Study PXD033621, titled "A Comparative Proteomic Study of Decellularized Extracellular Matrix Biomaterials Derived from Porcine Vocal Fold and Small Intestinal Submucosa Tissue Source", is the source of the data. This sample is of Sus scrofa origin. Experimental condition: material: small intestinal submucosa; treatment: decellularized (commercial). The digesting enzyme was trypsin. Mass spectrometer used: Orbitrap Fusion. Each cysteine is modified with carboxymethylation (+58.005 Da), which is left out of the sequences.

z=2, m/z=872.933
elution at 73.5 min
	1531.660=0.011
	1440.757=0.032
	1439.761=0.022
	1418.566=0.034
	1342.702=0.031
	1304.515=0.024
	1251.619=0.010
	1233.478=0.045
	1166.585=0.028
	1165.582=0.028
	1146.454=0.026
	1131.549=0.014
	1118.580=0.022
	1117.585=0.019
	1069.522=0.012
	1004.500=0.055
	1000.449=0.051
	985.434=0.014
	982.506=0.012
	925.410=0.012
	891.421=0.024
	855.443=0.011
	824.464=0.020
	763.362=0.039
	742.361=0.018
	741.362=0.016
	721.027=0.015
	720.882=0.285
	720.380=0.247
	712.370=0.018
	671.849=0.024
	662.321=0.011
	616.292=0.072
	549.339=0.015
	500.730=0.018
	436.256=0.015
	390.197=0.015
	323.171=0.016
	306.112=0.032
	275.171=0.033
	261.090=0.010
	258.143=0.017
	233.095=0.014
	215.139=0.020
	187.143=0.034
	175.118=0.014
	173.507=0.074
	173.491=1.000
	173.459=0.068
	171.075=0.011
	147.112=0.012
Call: AAM[+31.9898]PPQIIQFPEDQK
Confidence: very likely
Alternatives: none found
Mods: dioxidation on M3
Theoretical neutral mass: 1743.8502 Da
Matched intensity: 39%
Precursor neutral mass: 1743.851 Da
Annotation:
	1531.660=0.011 <?>
	1440.757=0.032 <y12 M+1>
	1439.761=0.022 <y12>
	1418.566=0.034 <?>
	1342.702=0.031 <y11>
	1304.515=0.024 <?>
	1251.619=0.010 <?>
	1233.478=0.045 <?>
	1166.585=0.028 <?>
	1165.582=0.028 <?>
	1146.454=0.026 <?>
	1131.549=0.014 <?>
	1118.580=0.022 <y9 M+1>
	1117.585=0.019 <y9>
	1069.522=0.012 <?>
	1004.500=0.055 <y8>
	1000.449=0.051 <?>
	985.434=0.014 <?>
	982.506=0.012 <b9>
	925.410=0.012 <?>
	891.421=0.024 <y7>
	855.443=0.011 <?>
	824.464=0.020 <?>
	763.362=0.039 <y6>
	742.361=0.018 <?>
	741.362=0.016 <b7>
	721.027=0.015 <?>
	720.882=0.285 <y12 2+ M+1>
	720.380=0.247 <y12 2+>
	712.370=0.018 <?>
	671.849=0.024 <y11 2+>
	662.321=0.011 <?>
	616.292=0.072 <y5>
	549.339=0.015 <internal-PPQII>
	500.730=0.018 <?>
	436.256=0.015 <internal-PPQI>
	390.197=0.015 <y3>
	323.171=0.016 <internal-PPQ>
	306.112=0.032 <b3>
	275.171=0.033 <y2>
	261.090=0.010 <?>
	258.143=0.017 <y2-NH3>
	233.095=0.014 <?>
	215.139=0.020 <?>
	187.143=0.034 <?>
	175.118=0.014 <?>
	173.507=0.074 <?>
	173.491=1.000 <?>
	173.459=0.068 <?>
	171.075=0.011 <?>
	147.112=0.012 <y1>